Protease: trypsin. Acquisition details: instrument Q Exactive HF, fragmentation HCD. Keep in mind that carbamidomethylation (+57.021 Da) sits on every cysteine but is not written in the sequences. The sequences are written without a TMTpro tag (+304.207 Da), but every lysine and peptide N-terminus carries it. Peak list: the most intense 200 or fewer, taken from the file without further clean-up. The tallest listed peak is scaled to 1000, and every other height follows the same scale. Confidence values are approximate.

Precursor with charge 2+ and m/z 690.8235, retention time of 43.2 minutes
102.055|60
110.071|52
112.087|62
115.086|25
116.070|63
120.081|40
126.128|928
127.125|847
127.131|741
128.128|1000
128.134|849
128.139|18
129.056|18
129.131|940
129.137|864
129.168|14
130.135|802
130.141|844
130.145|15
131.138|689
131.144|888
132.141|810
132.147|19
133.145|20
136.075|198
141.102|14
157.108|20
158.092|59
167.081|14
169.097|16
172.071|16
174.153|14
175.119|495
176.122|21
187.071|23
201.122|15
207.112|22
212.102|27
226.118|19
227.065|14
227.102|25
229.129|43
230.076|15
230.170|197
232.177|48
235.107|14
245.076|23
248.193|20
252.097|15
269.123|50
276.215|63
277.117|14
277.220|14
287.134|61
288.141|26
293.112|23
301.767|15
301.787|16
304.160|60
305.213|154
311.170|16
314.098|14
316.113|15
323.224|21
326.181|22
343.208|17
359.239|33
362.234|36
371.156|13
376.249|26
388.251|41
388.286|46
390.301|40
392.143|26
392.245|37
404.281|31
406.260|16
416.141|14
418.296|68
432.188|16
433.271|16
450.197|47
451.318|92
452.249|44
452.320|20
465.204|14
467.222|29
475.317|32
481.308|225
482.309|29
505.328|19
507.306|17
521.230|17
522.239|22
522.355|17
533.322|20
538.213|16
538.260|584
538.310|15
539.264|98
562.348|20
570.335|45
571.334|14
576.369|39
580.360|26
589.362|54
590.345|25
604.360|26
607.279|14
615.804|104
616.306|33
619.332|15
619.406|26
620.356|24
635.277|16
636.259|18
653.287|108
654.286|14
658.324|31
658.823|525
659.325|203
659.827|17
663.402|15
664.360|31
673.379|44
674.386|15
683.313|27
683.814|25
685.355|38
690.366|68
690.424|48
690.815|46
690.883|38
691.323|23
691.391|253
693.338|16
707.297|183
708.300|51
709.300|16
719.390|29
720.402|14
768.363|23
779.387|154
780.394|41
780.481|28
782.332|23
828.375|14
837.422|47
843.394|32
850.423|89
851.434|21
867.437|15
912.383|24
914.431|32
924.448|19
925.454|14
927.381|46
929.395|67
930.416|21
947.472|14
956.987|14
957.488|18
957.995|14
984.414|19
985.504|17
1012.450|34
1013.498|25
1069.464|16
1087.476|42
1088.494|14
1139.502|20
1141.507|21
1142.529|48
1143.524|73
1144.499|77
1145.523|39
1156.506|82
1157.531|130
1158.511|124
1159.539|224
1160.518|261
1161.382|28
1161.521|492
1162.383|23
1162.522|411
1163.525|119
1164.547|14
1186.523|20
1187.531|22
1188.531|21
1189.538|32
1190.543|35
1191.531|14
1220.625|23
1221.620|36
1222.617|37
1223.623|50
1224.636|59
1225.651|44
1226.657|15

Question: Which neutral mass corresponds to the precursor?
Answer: 1379.632 Da, found by subtracting 1.00728 from the m/z and multiplying the difference by 2.

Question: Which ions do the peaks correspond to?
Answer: y1 +R 175.119; y2 +E 304.160; y3 +Y 467.222; y4 +A 538.260; y5 +D 653.287; y6 +E 782.332; y7 +F 929.395; y7 2+ 465.204; b1 +M(ox) 452.249; b4 +FED 843.394; b5 +A 914.431; y1-H2O 157.108; y1-NH3 158.092; y2-NH3 287.134; y3-NH3 450.197; y4-NH3 521.230; y5-H2O 635.277; y5-NH3 636.259; y7-NH3 912.383; b3-CH4SO 664.360; b4-CH4SO 779.387; b5-CH4SO 850.423; b7-CH4SO 1142.529; prec-CH4SO 2+ 658.823; internal-EDA 316.113; internal-FED 392.143; E immonium 102.055; R-NH3 immonium 112.087; F immonium 120.081; Y immonium 136.075; intact tag 305.213; reporter ion 126.128; reporter ion 127.125; reporter ion 127.131; reporter ion 128.128; reporter ion 128.134; reporter ion 128.139; reporter ion 129.131; reporter ion 129.137; reporter ion 130.135; reporter ion 130.141; reporter ion 130.145; reporter ion 131.138; reporter ion 131.144; reporter ion 132.141; reporter ion 132.147; reporter ion 133.145; y1 13C 176.122; y4 13C 539.264; y5 13C 654.286; prec-CH4SO 2+ 13C 659.325; prec-CH4SO 2+ 13C2 659.827; b4-CH4SO 13C 780.394; b5-CH4SO 13C 851.434

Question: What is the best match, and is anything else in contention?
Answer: M(ox)FEDAYER, very strong